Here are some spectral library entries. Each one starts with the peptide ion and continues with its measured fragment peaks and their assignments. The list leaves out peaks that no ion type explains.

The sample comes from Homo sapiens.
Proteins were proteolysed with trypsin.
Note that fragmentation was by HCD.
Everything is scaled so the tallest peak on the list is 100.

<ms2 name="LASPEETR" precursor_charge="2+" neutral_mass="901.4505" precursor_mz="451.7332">
<mz_values>112.087 157.097 157.134 158.094 159.076 167.080 175.119 185.093 185.128 199.108 227.104 254.150 259.141 272.160 276.167 296.124 307.151 314.135 316.156 350.666 356.147 359.673 386.183 387.199 405.208 516.242 534.251 614.281 631.304 700.328 718.337 789.378</mz_values>
<intensity_values>3.58 15.38 71.63 3.07 9.47 7.51 26.76 7.16 68.41 8.17 8.44 4.35 3.76 8.99 39.97 5.54 3.27 3.63 83.94 11.82 5.70 10.05 3.52 5.65 28.71 10.59 54.74 7.06 94.78 5.10 100.00 58.59</intensity_values>
<annotation>"imm. R-NH3" "internal SP-CO" "a2" "y1-NH3" "internal AS" "internal SP-H2O" "y1" "internal SP" "b2" "internal PE-CO" "internal PE" "b3-H2O" "y2-NH3" "b3" "y2" "internal SPE-H2O" "y5-H2O^2" "internal SPE" "y5^2" "y6-H2O^2" "internal PEE" "y6^2" "y7-H2O^2" "y3-H2O" "y3" "y4-H2O" "y4" "y5-NH3" "y5" "y6-H2O" "y6" "y7"</annotation>
</ms2>
Posterior probability: 99%

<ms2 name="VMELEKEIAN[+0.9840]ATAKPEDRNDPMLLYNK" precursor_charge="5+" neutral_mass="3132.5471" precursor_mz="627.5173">
<mz_values>129.102 130.086 136.076 147.113 200.139 203.121 215.139 231.116 233.095 243.134 244.130 261.091 261.156 342.186 374.176 424.219 537.303 632.329 650.390 659.339 689.846 721.360 752.694 802.892 859.432 866.932 878.481 902.460 952.981 953.481 1046.013 1081.532</mz_values>
<intensity_values>100.00 9.41 29.88 13.42 9.10 53.66 16.93 11.60 8.73 6.68 9.42 15.50 17.71 3.64 3.97 15.66 7.97 3.59 5.11 5.25 3.93 8.04 4.50 29.08 7.47 5.09 24.46 4.50 3.56 4.66 4.41 4.82</intensity_values>
<annotation>"y1-H2O" "y1-NH3" "imm. Y" "y1" "internal AK" "a2" "internal EL-CO" "b2" "internal ME-CO" "internal EL" "y2-NH3" "internal ME" "y2" "internal PML" "internal MEL" "y3" "y4" "y10^2" "y5" "y17^3" "y11^2" "y19^3" "b20^3" "y13^2" "b7" "y14^2" "y7" "y15^2" "y16^2" "y16^2 M+1" "y18^2" "y19^2"</annotation>
</ms2>
Posterior probability: 95%

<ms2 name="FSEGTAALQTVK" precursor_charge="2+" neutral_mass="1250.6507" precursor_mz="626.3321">
<mz_values>120.081 129.103 147.113 207.113 235.107 246.181 347.231 458.264 475.288 588.372 659.411 730.444 831.496 888.515 999.548 1017.560 1104.575</mz_values>
<intensity_values>100.00 8.46 12.41 34.84 17.25 6.52 6.41 5.49 6.19 13.37 21.83 20.83 10.19 24.28 7.59 14.05 9.13</intensity_values>
<annotation>"imm. F" "y1-H2O" "y1" "a2" "b2" "y2" "y3" "y4-NH3" "y4" "y5" "y6" "y7" "y8" "y9" "y10-H2O" "y10" "y11"</annotation>
</ms2>
Posterior probability: 99%